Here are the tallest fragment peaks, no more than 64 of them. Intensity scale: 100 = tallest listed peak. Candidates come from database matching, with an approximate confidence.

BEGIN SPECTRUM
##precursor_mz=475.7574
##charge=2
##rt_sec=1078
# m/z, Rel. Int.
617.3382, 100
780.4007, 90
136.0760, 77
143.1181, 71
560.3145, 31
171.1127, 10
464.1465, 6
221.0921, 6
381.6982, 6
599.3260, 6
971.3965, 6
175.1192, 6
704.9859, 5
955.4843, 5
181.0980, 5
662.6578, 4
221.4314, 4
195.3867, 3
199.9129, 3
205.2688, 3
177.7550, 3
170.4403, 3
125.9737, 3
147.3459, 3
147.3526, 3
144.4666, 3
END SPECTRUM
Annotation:
ion	m/z
Imm-Y	136.08
a_2	143.12
b_2	171.11
y_1	175.12
YG internal	221.09
y_7-H2O^2	381.70
y_5	560.31
y_6-H2O	599.33
y_6	617.34
y_7	780.40
Best candidate: AVYGSAQVR
Match probability: 99%
Could also be: none found
PTMs: none
Chemical formula: C41H67N13O13
Monoisotopic mass: 949.4981 Da
Mass error: +2.2 ppm
Share of listed intensity explained: 87%
Bond coverage: 4 of 8
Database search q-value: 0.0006
Protein match: CTP synthase (pyrG, A0A2K8UBS0)
Species: Candidatus Thiodictyon
Stretches of unproven order: A1-V2, S5-V8

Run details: Sample: Candidatus Thiodictyon syntrophicum str. Cad16. Purple sulfur bacterium str. Cad16T cultures were incubated in dialysis bags in the Lake Cadagno chemocline for three months. Samples were taken during day (light) and night (dark) to compare the proteome by label-free quantitative proteomics. Sample details: strain: Cad16T; genome: GCA_002813775.1; material: cells from in situ dialysis bag culture; medium: autotrophic Pfennig's medium II; setting: Lake Cadagno chemocline, in situ. enzyme=trypsin. Precursors were fragmented using HCD; instrument: Q Exactive.